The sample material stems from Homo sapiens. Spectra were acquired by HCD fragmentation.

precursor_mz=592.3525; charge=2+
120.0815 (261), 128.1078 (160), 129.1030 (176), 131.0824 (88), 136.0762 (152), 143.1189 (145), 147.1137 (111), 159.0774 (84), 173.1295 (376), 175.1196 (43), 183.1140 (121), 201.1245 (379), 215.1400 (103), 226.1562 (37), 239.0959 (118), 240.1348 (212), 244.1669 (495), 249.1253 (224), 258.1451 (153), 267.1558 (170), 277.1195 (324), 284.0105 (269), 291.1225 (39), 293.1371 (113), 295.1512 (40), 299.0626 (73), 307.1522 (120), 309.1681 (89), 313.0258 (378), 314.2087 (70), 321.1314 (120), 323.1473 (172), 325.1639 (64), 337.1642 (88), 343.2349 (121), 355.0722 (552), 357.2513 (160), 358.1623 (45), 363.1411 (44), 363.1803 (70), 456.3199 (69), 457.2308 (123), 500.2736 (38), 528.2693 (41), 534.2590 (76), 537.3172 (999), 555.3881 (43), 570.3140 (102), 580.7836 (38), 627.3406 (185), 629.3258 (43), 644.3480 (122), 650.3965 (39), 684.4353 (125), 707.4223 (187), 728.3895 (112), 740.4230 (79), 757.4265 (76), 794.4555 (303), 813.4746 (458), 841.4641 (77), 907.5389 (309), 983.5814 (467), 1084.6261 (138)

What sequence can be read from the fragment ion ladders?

Converting the precursor at m/z 592.3525 (2+) to neutral mass gives 1182.690 Da.

y-ion series, C-terminus onward, starting at 19.018 (water plus a proton):
y1 147.1137: +128.0959 = K
y2 244.1669: +97.0532 = P
y3 357.2513: +113.0844 = L/I
y4 456.3199: +99.0686 = V
y5 555.3881: +99.0682 = V
y6 684.4353: +129.0472 = E
y7 813.4746: +129.0393 = E
y9 983.5814: +170.1068 = tentatively A + V, or G + L/I, order unknown
y10 1084.6261: +101.0447 = T
From the final y ion to the whole peptide (MH+): 99.07 = V

b ions read from the N-terminal end; the starting point is a proton (1.007):
b2 201.1245: +200.1172 = tentatively L/I + S, or T + V, order unknown
b3 258.1451: +57.0206 = G
b5 500.2736: +242.1285 = tentatively E + L/I, or K + N, order unknown
b7 728.3895: +228.1159 = tentatively D + L/I, or E + V, order unknown

Given the precursor mass, the b ion at 258.1451 and the y ion at 813.4746 break bonds that are 113.09 apart: L/I

The peptide that matches is VTGIEEVVIPK, with a calculated mass of 1182.686 Da. Caveat: nothing in these steps tells L from I.

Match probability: 99%
Explained peaks:
- y1, 147.1137
- y2, 244.1669
- y3, 357.2513
- y4, 456.3199
- y5, 555.3881
- y6, 684.4353
- y7, 813.4746
- y9, 983.5814
- y10, 1084.6261
- b2, 201.1245
- b3, 258.1451
- b5, 500.2736
- b7, 728.3895
- y1-H2O, 129.1030
- y2-H2O, 226.1562
- b2-H2O, 183.1140
- b3-H2O, 240.1348
- a2, 173.1295
- internal EEV, 358.1623
- internal EEVV, 457.2308